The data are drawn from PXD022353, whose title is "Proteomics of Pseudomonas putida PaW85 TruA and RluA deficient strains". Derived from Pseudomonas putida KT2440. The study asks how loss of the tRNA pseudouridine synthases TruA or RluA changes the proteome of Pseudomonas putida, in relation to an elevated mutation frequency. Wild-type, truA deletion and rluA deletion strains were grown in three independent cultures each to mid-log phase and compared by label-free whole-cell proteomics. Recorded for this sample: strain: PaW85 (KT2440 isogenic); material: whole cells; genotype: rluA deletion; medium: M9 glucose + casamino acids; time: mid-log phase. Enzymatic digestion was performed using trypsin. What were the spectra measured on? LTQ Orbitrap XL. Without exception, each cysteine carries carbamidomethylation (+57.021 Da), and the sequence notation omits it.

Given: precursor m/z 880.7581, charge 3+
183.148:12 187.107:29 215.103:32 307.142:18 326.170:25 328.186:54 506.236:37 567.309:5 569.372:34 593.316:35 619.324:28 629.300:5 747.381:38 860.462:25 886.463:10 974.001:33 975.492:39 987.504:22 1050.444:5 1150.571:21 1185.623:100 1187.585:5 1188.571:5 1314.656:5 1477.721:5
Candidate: DVLMEYGGQGLYEPLDLQIAQCK
P(correct): 0.99
Lower-ranked matches: none close
Elemental formula: C116H182N28O38S2
Calculated mass: 2639.2611 Da
Precursor error: -3.3 ppm
Source protein: ATP phosphoribosyltransferase (hisG, Q88P87)
Organism: Pseudomonas putida
Ion assignments:
187.11  a2
215.10  b2
307.14  y2
326.17  int PLD
328.19  b3
506.24  y4
567.31  int PLDLQ
593.32  y10++
619.32  y5
747.38  y6
860.46  y7
975.49  y8
1050.44  b10
1185.62  y10
1314.66  y11
1477.72  y12